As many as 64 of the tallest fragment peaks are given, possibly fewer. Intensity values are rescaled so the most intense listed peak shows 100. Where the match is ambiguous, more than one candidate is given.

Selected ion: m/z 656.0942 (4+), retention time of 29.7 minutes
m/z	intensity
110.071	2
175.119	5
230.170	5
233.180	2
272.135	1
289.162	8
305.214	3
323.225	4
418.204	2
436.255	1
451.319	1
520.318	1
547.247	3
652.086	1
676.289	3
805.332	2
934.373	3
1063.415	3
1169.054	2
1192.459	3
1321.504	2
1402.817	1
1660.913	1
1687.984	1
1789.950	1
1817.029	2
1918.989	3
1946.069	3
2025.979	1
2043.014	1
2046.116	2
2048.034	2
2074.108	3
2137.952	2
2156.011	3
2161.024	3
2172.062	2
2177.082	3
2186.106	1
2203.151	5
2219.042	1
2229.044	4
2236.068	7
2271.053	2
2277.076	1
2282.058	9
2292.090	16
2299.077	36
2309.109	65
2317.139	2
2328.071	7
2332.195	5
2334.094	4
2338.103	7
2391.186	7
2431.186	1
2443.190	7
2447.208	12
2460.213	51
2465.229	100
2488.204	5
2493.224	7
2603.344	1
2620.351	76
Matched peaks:
175.119,y_1
272.135,y_2-NH3
289.162,y_2
305.214,intact tag
418.204,y_3
436.255,b_1
520.318,b_5 3+
547.247,y_4
676.289,y_5
805.332,y_6
934.373,y_7
1063.415,y_8
1192.459,y_9
1321.504,y_10
1687.984,b_6
1817.029,b_7
1946.069,b_8
2186.106,y_12
ID: [TMTpro]-MK[TMTpro]K[TMTpro]EEEEEEEENR - highly likely
Mods: a TMTpro tag on the N-terminus, a TMTpro tag on K2 and a TMTpro tag on K3
Formula: C91[13C]21H184N22[15N]6O40S
Calculated monoisotopic mass: 2620.3472 Da
Error: +0.2 ppm
Explained intensity: 9%
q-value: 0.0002

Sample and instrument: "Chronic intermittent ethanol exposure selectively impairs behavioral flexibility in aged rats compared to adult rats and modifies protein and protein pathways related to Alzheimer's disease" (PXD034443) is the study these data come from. Sample from Rattus norvegicus. Recorded for this sample: material: hippocampus; time: young adult (8 weeks old at start); tmt mix: ethanol gavage and water gavage rats; fraction: 23. Peptides were produced with trypsin as the protease. Instrument = Q Exactive HF.